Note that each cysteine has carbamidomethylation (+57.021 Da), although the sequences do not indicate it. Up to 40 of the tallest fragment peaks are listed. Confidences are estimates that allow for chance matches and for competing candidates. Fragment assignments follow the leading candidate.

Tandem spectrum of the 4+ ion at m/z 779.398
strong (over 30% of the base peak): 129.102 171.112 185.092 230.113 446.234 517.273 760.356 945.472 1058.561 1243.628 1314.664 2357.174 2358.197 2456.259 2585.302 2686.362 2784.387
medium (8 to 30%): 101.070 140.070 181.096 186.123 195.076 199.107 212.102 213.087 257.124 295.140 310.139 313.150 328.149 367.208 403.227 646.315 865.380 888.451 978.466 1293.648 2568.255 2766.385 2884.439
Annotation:
y_9 945.472
y_7 760.356
y_26 2784.387
y_22 2358.197
y_12 1243.628
y_4 446.234
y_10 1058.561
b_2 230.113
y_5 517.273
PS internal 185.092
LG internal 171.112
y_13 1314.664
y_6 646.315
b_2-H2O 212.102
y_8 888.451
TP internal 199.107
b_26 2766.385
PTE internal 328.149
b_3-H2O 313.150
a_1 101.070
PTE-H2O internal 310.139
TP-H2O internal 181.096
AGQ internal 257.124
GK internal 186.123
b_2-NH3 213.087
y_24(2+) 1293.648
Candidates, best first:
#1 QTTPTEVTQITRDDTIAGQLGKNEAPSSR: 99%
Modifications: none
Formula: C128H216N40O50
Calculated mass: 3113.5589 Da
Matched intensity: 72%
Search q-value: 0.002
From protein: Putative 2C-like protein phosphatase (PA4673.14, C6JW52)
Species: Pseudomonas aeruginosa
Peptide ends: one end was not made by the enzyme
Order not shown by the fragments: Q1-T2, P4-T5, E6-V7, T8-I16, G18-Q19, S27-R29

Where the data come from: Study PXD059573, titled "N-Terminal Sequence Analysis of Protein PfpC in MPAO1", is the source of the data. The origin of the sample is Pseudomonas aeruginosa PAO1. Experimental condition: strain: MPAO1; extract: in-gel protease digest. Enzyme: chymotrypsin. Note that the instrument was Q Exactive HF.